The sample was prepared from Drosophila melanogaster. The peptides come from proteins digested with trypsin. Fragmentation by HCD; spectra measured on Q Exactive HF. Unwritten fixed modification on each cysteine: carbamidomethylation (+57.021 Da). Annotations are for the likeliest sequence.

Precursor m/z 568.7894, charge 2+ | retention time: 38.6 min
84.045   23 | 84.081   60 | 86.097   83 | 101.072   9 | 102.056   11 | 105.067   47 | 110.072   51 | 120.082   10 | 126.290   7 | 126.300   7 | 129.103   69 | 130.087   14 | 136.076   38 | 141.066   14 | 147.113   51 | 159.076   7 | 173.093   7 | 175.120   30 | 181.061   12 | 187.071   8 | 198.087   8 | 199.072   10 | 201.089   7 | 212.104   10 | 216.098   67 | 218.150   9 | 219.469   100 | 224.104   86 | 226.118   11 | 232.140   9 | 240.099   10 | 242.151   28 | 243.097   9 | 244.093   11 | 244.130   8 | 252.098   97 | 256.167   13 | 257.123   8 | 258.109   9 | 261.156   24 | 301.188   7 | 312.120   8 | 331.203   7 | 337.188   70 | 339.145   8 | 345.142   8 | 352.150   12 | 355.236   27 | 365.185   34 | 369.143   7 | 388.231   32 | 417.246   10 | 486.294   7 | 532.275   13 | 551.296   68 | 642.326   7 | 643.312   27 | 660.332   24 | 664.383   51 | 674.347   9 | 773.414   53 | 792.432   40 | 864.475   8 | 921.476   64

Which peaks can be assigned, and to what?
175.12 -> y1 +R, 232.14 -> y2 +G, 331.20 -> y3 +V, 388.23 -> y4 +G, 551.30 -> y5 +Y, 664.38 -> y6 +L, 792.43 -> y7 +Q, 921.48 -> y8 +E, 216.10 -> b2 +SQ, 345.14 -> b3 +E, 198.09 -> b2-H2O, 199.07 -> b2-NH3, 84.05 -> imm. E-H2O, 86.10 -> imm. L/I, 101.07 -> imm. Q, 102.06 -> imm. E, 136.08 -> imm. Y

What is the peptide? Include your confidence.
1. SQEQLYGVGR | 0.99

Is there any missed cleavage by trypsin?
Missed sites: 0.

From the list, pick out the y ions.
y1, y2, y3, y4, y5, y6, y7 and y8.

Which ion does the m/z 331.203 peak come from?
The signal at m/z 331.203 corresponds to y3, namely the last 3 residues (VGR), charge 1+.